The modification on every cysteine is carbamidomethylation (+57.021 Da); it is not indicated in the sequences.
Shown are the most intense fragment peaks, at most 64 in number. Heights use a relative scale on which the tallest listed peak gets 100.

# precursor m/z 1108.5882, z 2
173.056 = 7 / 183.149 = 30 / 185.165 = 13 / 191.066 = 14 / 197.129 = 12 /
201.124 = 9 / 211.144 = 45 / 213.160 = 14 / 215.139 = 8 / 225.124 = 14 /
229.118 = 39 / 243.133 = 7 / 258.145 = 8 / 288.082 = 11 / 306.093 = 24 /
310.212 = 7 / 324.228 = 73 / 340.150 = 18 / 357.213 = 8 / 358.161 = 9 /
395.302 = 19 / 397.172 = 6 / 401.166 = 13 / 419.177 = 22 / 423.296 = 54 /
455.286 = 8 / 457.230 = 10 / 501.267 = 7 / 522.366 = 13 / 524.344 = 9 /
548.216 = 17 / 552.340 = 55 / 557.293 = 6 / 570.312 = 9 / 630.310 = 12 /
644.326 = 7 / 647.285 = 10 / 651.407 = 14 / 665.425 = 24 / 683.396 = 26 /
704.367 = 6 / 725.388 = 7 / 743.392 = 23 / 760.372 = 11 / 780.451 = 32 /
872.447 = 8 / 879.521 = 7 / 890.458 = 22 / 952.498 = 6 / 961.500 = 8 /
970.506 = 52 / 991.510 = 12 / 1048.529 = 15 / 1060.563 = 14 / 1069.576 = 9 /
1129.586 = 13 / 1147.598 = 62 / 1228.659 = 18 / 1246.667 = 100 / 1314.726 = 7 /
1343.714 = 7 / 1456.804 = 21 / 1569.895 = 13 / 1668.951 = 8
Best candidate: SKGEELFTGVVPILVELDGDV (possible); SKGEELFTGVVPIVLELDGDV (unlikely)
These differ by one swap of neighbours.
Precursor neutral mass: 2215.162 Da
Matched peaks for the leading candidate: b6 644.326, y6 647.285, b10 1048.529, y10 1069.576, b11-H2O 1129.586, b11 1147.598, b15 1569.895

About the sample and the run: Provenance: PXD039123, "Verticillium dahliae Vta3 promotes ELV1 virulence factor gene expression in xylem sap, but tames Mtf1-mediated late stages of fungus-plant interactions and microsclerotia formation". The sample was obtained from Verticillium dahliae JR2. Sample conditions: strain: JR2; material: mycelium; medium: potato dextrose medium; time: 5 days growth; extract: GFP-Trap pull-down eluate. For digestion, trypsin was used. Acquisition instrument: Q Exactive HF. Processing: isotope clusters collapsed and converted to charge 1; other peaks left as measured.